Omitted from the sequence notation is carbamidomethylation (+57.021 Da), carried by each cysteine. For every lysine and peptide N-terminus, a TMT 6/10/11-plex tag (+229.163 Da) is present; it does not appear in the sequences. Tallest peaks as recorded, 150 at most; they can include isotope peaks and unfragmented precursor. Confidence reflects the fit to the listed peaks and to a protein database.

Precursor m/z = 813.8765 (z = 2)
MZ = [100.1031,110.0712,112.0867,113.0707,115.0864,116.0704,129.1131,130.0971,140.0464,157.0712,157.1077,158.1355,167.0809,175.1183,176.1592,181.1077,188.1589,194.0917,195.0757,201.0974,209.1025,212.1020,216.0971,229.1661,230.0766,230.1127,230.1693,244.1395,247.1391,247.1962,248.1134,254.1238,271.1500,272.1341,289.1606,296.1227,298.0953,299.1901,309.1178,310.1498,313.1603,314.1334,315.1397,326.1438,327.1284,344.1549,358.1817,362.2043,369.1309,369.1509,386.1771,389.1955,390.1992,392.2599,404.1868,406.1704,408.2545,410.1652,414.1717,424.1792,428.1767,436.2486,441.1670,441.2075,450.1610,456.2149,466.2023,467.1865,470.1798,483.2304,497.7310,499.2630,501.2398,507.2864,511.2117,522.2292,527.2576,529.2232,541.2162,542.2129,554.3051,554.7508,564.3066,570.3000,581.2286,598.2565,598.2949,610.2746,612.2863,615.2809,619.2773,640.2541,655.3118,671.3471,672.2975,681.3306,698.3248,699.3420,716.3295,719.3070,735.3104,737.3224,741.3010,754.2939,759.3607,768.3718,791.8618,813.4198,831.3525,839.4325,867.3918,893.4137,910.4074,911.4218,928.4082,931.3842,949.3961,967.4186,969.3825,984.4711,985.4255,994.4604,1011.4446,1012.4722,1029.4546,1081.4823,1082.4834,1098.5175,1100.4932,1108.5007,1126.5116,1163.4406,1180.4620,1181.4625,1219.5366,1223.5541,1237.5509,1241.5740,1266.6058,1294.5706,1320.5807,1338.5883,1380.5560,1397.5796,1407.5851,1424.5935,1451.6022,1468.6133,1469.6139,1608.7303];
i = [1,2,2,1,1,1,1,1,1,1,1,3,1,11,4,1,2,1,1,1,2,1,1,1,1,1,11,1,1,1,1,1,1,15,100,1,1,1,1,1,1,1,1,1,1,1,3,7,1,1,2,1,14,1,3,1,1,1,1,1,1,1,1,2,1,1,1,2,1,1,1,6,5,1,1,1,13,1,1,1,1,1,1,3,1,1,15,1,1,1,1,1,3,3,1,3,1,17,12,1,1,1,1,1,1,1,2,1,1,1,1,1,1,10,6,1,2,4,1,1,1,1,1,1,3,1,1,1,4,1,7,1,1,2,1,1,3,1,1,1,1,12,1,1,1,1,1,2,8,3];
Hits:
1) CHATPDTNPN[Deamidated]NR | 99%
Theoretical neutral mass: 1625.7419 Da
Precursor mass error: -2.1 ppm
Bond coverage: 11 of 11
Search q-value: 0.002
Precursor neutral mass: 1625.738 Da
Residues the ladder does not order: none
What each peak is:
289.1606	y2+
699.3420	b4+
598.2949	b3+
272.1341	y2-NH3+
390.1992	b1+
527.2576	b2+
1338.5883	b10+
716.3295	y6+
230.1693	tag ion
175.1183	y1+
911.4218	b6+
1126.5116	b8+
362.2043	a1+
928.4082	y8+
499.2630	a2+
501.2398	y4+
1100.4932	y10+
1237.5509	y11+
570.3000	a3+
1029.4546	y9+
671.3471	a4+
681.3306	b4-H2O+
404.1868	y3+
209.1025	internal-HA
386.1771	y3-H2O+
110.0712	imm. H
112.0867	imm. R-NH3
1320.5807	b10-H2O+
327.1284	internal-NPN[Deamidated]
1108.5007	b8-H2O+
1082.4834	y10-H2O+
271.1500	y2-H2O+
640.2541	internal-PDTNPN[Deamidated]
310.1498	internal-HAT
1012.4722	b7+
212.1020	internal-NP
428.1767	internal-PDTN
1098.5175	a8+
994.4604	b7-H2O+
598.2565	y5-NH3+
157.1077	y1-H2O+
1223.5541	b9+
831.3525	y7+
619.2773	y11++
456.2149	b6++
893.4137	b6-H2O+
483.2304	y4-H2O+
554.7508	b8-H2O++
497.7310	b7-H2O++
698.3248	y6-H2O+
314.1334	internal-TPD
610.2746	y11-H2O++
1011.4446	y9-H2O+
615.2809	y5+
181.1077	internal-HA-CO
296.1227	internal-TPD-H2O
1219.5366	y11-H2O+
612.2863	b9++
216.0971	internal-TN
129.1131	imm. R
984.4711	a7+
230.0766	internal-N[Deamidated]N

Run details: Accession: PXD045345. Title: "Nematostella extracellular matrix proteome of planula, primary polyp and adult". In terms of species, the sample is from Nematostella vectensis. The digestion used trypsin. Acquired on Q Exactive.